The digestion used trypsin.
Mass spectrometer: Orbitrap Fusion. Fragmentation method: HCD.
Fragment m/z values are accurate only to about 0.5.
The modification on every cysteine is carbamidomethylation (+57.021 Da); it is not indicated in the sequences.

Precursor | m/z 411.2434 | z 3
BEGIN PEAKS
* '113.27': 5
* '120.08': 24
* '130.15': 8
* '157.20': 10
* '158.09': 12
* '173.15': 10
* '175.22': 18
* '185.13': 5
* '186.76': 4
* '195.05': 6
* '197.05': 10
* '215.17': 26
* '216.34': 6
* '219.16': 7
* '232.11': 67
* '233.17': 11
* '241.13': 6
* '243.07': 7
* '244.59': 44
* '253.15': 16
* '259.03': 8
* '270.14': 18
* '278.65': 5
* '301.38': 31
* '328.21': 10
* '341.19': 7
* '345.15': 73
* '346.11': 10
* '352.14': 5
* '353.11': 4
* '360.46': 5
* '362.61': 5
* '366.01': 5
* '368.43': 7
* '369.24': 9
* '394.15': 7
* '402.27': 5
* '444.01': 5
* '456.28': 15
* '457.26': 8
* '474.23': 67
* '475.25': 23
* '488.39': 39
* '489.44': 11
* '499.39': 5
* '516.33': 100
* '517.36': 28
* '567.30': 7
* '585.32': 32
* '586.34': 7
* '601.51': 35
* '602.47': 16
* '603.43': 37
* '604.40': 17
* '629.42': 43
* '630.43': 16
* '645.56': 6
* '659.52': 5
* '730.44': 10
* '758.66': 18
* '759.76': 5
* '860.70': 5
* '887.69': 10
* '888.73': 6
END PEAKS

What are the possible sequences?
{"LRVFLEELGR": "99%"}

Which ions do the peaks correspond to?
imm F = 120.08, y1-H2O = 157.20, y1-NH3 = 158.09, y3^2 = 173.15, y1 = 175.22, b3^2 = 185.13, y2-NH3 = 215.17, y2 = 232.11, b2-NH3 = 253.15, b2 = 270.14, y3-NH3 = 328.21, a3 = 341.19, y3 = 345.15, b3 = 369.24, y4-H2O = 456.28, y4 = 474.23, y4+i = 475.25, b4-NH3 = 499.39, b4 = 516.33, b4+i = 517.36, y5 = 603.43, y5+i = 604.40, b5 = 629.42, b5+i = 630.43